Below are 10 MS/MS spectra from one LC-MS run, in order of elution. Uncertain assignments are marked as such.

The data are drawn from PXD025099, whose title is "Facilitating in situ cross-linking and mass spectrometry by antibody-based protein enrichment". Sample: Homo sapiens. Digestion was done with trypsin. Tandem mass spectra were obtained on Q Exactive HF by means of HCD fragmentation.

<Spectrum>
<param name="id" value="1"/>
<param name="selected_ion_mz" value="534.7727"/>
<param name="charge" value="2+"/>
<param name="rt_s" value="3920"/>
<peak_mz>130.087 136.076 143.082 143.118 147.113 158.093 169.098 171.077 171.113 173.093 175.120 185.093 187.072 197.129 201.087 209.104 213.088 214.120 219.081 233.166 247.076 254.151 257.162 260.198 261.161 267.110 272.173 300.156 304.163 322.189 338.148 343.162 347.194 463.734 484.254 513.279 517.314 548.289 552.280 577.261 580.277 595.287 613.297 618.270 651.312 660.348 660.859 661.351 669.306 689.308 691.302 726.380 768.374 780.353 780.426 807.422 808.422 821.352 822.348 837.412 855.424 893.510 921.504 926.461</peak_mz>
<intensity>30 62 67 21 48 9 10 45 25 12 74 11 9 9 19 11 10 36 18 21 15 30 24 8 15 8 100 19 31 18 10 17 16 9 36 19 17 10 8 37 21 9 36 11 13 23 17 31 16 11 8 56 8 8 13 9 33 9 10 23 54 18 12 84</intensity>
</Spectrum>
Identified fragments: 147.113 = y1+; 347.194 = y3+; 484.254 = y4+; 613.297 = y5+; 726.380 = y6+; 855.424 = y7+; 926.461 = y8+; 463.734 = y8++; 143.082 = b1+; 214.120 = b2+; 343.162 = b3+; 130.087 = y1-NH3+; 595.287 = y5-H2O+; 837.412 = y7-H2O+; 338.148 = internal EHA
Rank 1: (carb)-VAEIEHAEK - fairly high, 85%; alternatively none of these - very low, 15%
Elemental formula: C45H73N13O17
Intensity explained: 35%
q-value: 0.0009
From protein: T-complex protein 1 subunit beta (CCT2, P78371)
Position in protein: 264-272
Species: Homo sapiens
Measured neutral mass: 1067.531 Da

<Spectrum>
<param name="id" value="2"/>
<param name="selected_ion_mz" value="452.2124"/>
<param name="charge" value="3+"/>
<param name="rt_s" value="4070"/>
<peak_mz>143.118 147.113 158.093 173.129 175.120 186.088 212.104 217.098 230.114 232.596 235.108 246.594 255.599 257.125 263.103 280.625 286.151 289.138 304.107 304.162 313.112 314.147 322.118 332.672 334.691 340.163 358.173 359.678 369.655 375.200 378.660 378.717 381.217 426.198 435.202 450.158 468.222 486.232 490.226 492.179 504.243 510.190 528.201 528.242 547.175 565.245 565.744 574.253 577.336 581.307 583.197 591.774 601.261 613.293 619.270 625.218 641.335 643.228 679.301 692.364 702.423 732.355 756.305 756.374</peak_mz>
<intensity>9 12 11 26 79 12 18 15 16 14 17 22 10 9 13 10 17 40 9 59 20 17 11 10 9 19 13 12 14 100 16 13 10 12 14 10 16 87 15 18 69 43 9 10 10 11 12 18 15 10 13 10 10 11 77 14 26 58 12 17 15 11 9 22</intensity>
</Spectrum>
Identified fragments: 175.120 = y1+; 304.162 = y2+; 375.200 = y3+; 504.243 = y4+; 643.228 = y5+; 322.118 = y5++; 756.305 = y6+; 378.660 = y6++; 435.202 = y7++; 230.114 = b3+; 358.173 = b4+; 486.232 = b5+; 158.093 = y1-NH3+; 286.151 = y2-H2O+; 625.218 = y5-H2O+; 313.112 = y5-H2O++; 369.655 = y6-H2O++; 426.198 = y7-H2O++; 490.226 = y8-H2O++; 212.104 = b3-H2O+; 340.163 = b4-H2O+; 468.222 = b5-H2O+; 581.307 = b6-H2O+; 257.125 = internal QQ
Rank 1: GATQQILDEAER with an aluminium ion in place of three protons (+23.958 Da); the site is not settled - fairly high, 90%
From protein: T-complex protein 1 subunit beta (CCT2, P78371)
Position in protein: 377-388
Species: Homo sapiens
Measured neutral mass: 1353.615 Da

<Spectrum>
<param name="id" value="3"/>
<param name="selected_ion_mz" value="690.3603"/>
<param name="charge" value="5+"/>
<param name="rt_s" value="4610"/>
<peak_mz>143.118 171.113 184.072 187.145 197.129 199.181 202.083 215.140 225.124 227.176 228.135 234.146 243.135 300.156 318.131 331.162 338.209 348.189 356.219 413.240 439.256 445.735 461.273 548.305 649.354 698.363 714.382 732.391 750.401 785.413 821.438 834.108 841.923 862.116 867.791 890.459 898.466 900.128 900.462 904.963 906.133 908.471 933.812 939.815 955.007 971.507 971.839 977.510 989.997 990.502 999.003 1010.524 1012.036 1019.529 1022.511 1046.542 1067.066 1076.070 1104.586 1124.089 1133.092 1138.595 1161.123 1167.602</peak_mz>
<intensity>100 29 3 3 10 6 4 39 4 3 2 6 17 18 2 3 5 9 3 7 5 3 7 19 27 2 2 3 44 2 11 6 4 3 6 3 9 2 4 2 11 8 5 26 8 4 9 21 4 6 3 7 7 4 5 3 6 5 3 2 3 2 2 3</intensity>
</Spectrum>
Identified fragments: 234.146 = y2+; 348.189 = y3+; 461.273 = y4+; 548.305 = y5+; 649.354 = y6+; 750.401 = y7+; 821.438 = y8+; 908.471 = y9+; 1022.511 = y10+; 171.113 = b2+; 300.156 = b3+; 413.240 = b4+; 900.128 = b24+++; 933.812 = b25+++; 331.162 = y3-NH3+; 732.391 = y7-H2O+; 890.459 = y9-H2O+; 445.735 = y9-H2O++; 143.118 = a2+; 184.072 = internal NS-H2O; 187.145 = internal LT-CO; 197.129 = internal PV; 199.181 = internal IL-CO; 202.083 = internal NS; 215.140 = internal LT; 225.124 = internal IE-H2O; 227.176 = internal IL; 228.135 = internal LN; 243.135 = internal IE; 338.209 = internal IEI-H2O; 356.219 = internal IEI; 439.256 = internal PVEL; 900.462 = b24+++ isotope
Rank 1: GIEILTDMSRPVELSDRE(cam)TLLNSATTSLNSK - very low, 15%; alternatively GIEILTDMSRPVE(cam)LSDRETLLNSATTSLNSK - very low, 10%; alternatively none of these - medium, 75%
Measured neutral mass: 3446.765 Da

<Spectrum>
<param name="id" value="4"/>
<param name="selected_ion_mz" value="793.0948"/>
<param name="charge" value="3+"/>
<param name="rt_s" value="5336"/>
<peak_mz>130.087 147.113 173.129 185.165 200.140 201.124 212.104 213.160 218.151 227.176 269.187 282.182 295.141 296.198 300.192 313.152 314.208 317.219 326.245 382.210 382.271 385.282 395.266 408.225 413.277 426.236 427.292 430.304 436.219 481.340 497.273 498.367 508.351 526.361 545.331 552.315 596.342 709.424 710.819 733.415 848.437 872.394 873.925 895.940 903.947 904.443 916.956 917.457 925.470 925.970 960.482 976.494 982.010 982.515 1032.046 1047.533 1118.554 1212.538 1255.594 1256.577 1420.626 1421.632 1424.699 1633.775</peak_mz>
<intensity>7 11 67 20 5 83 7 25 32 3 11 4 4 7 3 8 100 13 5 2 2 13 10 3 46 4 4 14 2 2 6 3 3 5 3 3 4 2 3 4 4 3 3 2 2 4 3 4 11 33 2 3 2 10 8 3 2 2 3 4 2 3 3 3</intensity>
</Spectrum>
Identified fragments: -
Rank 1: none found
Measured neutral mass: 2376.263 Da

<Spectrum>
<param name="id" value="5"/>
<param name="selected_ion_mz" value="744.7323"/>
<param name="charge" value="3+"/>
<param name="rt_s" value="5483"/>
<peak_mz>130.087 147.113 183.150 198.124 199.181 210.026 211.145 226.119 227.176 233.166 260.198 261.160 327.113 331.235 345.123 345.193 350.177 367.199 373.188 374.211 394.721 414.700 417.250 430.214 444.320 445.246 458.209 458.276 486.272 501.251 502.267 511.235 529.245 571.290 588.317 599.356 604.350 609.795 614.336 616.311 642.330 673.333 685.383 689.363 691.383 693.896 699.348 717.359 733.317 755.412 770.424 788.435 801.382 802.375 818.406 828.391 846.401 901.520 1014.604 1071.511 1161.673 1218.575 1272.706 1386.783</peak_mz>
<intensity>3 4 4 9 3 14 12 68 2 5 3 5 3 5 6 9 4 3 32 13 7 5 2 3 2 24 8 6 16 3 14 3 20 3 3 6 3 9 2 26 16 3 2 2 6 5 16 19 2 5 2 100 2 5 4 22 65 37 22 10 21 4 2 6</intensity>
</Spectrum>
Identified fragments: 147.113 = y1+; 260.198 = y2+; 901.520 = y8+; 1014.604 = y9+; 1161.673 = y10+; 1071.511 = b9+; 1218.575 = b10+; 130.087 = y1-NH3+; 1272.706 = y11-NH3+
Rank 1: (cam)-ELLAVAC(cam)EQFLGKNVQDIK - very low, 35%; alternatively none of these - medium, 65%
Measured neutral mass: 2231.175 Da

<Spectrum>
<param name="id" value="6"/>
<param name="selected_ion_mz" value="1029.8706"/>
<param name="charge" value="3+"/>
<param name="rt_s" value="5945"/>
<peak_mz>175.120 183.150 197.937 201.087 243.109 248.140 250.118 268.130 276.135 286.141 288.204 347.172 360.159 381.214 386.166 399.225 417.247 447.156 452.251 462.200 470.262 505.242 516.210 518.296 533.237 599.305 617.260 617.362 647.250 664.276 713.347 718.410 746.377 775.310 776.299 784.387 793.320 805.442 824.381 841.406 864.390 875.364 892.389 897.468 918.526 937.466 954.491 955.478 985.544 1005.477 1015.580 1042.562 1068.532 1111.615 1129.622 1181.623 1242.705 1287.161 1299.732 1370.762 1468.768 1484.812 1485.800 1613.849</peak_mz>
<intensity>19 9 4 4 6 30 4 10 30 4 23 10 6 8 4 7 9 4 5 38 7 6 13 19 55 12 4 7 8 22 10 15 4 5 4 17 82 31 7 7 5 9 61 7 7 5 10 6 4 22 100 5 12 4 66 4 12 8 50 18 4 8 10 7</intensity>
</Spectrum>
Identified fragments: 175.120 = y1+; 288.204 = y2+; 417.247 = y3+; 518.296 = y4+; 617.362 = y5+; 718.410 = y6+; 805.442 = y7+; 918.526 = y8+; 1015.580 = y9+; 1129.622 = y10+; 1242.705 = y11+; 1299.732 = y12+; 1370.762 = y13+; 1484.812 = y14+; 1613.849 = y15+; 276.135 = b2+; 347.172 = b3+; 462.200 = b4+; 533.237 = b5+; 664.276 = b6+; 793.320 = b7+; 892.389 = b8+; 1005.477 = b9+; 1111.615 = y10-H2O+; 775.310 = b7-H2O+; 248.140 = a2+; 505.242 = a5+; 864.390 = a8+; 201.087 = internal AE; 243.109 = internal NAG; 268.130 = internal PST-H2O; 286.141 = internal PST; 360.159 = internal MEV; 386.166 = internal AENA; 399.225 = internal IPST; 447.156 = internal DAME; 470.262 = internal PSTLA; 599.305 = internal PSTLAE
Rank 1: (cam)-AFADAMEVIPSTLAENAGLNPISTVTELR - low, 40%; alternatively none of these - low, 60%
Measured neutral mass: 3086.590 Da

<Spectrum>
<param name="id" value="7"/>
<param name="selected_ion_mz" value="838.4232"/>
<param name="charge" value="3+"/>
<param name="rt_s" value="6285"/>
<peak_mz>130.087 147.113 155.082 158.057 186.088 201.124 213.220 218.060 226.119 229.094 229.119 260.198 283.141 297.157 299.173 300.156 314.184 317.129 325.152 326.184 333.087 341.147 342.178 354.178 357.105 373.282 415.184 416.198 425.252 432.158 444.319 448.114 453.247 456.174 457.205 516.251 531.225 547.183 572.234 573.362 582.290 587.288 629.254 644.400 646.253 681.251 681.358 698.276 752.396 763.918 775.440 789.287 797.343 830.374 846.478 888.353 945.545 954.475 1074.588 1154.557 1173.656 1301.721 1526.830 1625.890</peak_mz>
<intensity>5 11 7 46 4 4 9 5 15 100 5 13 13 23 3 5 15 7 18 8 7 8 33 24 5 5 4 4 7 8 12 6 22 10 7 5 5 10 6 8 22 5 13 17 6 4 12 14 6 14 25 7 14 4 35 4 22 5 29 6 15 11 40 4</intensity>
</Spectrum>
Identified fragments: 147.113 = y1+; 260.198 = y2+; 373.282 = y3+; 444.319 = y4+; 573.362 = y5+; 644.400 = y6+; 775.440 = y7+; 846.478 = y8+; 945.545 = y9+; 1074.588 = y10+; 1173.656 = y11+; 1301.721 = y13+; 1526.830 = y16+; 763.918 = y16++; 1625.890 = y17+; 158.057 = b1+; 229.094 = b2+; 342.178 = b3+; 457.205 = b4+; 572.234 = b5+; 629.254 = b6+; 789.287 = b7+; 888.353 = b8+; 130.087 = y1-NH3+; 325.152 = b3-NH3+; 314.184 = a3+; 155.082 = internal PG; 186.088 = internal GAG; 201.124 = internal ID-CO; 218.060 = internal GC(cam); 226.119 = internal PGA; 229.119 = internal ID; 283.141 = internal PGAG; 299.173 = internal AGAV; 300.156 = internal AID; 317.129 = internal GC(cam)V; 333.087 = internal DGC(cam); 354.178 = internal PGAGA; 415.184 = internal AIDD; 416.198 = internal GC(cam)VV; 432.158 = internal DGC(cam)V; 448.114 = internal DDGC(cam); 453.247 = internal PGAGAV
Rank 1: (carb)-NAIDDGC(cam)VVPGAGAVEVAMAEALIK - fairly high, 90%
Elemental formula: C106H177N29O37S2
Intensity explained: 78%
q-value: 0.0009
From protein: T-complex protein 1 subunit zeta (CCT6A, P40227)
Position in protein: 400-424
Species: Homo sapiens
Measured neutral mass: 2512.248 Da

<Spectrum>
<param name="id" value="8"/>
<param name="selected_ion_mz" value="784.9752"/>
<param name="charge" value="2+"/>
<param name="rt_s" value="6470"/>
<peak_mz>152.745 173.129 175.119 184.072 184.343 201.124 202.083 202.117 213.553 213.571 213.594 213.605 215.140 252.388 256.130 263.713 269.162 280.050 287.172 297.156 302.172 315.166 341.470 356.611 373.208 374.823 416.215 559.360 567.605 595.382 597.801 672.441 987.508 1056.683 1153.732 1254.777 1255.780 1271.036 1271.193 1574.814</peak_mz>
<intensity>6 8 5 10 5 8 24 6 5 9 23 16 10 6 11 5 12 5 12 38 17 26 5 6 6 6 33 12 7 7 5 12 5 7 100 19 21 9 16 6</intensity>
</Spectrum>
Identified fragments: 175.119 = y1+; 559.360 = y5+; 672.441 = y6+; 1056.683 = y10+; 1153.732 = y11+; 1254.777 = y12+; 202.083 = b2+; 315.166 = b3+; 416.215 = b4+; 184.072 = b2-H2O+; 297.156 = b3-H2O+; 287.172 = a3+; 173.129 = internal SI-CO; 201.124 = internal SI; 215.140 = internal IT; 256.130 = internal TPG; 302.172 = internal SIT; 595.382 = internal PGTILI; 1255.780 = y12+ isotope
Rank 1: (carb)-ASITPGTILIILTGR - fairly high, 85%; alternatively none of these - very low, 15%
Elemental formula: C70H125N19O21
Intensity explained: 69%
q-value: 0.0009
From protein: Large ribosomal subunit protein eL6 (RPL6, Q02878)
Position in protein: 142-156
Species: Homo sapiens
Measured neutral mass: 1567.936 Da

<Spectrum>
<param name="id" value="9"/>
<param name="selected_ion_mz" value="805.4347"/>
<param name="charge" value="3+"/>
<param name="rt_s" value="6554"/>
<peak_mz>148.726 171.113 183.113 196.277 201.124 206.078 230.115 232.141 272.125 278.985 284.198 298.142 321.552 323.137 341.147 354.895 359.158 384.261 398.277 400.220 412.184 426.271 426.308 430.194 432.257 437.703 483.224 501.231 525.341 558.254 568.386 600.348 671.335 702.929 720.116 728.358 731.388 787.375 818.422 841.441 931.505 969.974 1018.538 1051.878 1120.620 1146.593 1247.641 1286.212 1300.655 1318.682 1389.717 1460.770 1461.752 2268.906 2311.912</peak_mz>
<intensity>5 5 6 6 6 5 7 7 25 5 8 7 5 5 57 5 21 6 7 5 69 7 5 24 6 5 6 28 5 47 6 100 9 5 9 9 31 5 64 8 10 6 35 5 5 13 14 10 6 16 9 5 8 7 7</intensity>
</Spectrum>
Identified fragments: 232.141 = y2+; 432.257 = y4+; 600.348 = y6+; 731.388 = y7+; 818.422 = y8+; 931.505 = y9+; 1018.538 = y10+; 1146.593 = y11+; 1247.641 = y12+; 1318.682 = y13+; 1389.717 = y14+; 272.125 = b2+; 359.158 = b3+; 430.194 = b4+; 501.231 = b5+; 558.254 = b6+; 671.335 = b7+; 728.358 = b8+; 841.441 = b9+; 341.147 = b3-H2O+; 412.184 = b4-H2O+; 483.224 = b5-H2O+; 171.113 = internal GI; 183.113 = internal LS-H2O; 201.124 = internal LS; 230.115 = internal TQ; 284.198 = internal IGL
Rank 1: (carb)-DLSAAGIGLLAAATQSLSMPASLGR - fairly high, 90%
Elemental formula: C102H176N30O35S
Intensity explained: 79%
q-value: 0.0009
From protein: Matrin-3 (MATR3, P43243)
Position in protein: 20-44
Species: Homo sapiens
Measured neutral mass: 2413.282 Da

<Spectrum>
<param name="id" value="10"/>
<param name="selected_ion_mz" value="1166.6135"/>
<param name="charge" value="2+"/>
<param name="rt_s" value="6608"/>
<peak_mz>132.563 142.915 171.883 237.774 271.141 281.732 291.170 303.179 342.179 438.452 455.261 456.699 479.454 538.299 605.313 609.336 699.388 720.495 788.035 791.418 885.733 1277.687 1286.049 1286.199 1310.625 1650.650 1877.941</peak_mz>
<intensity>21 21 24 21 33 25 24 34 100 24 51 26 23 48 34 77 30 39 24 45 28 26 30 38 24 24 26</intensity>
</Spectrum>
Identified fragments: 605.313 = y5+; 791.418 = y7+; 1877.941 = y18+; 271.141 = b2+; 342.179 = b3+; 455.261 = b4+; 538.299 = b5-H2O+; 609.336 = b6-H2O+
Rank 1: (carb)-INALTAASEAAC(cam)LIVSVDETIK - low, 40%; alternatively none of these - low, 60%
Measured neutral mass: 2331.212 Da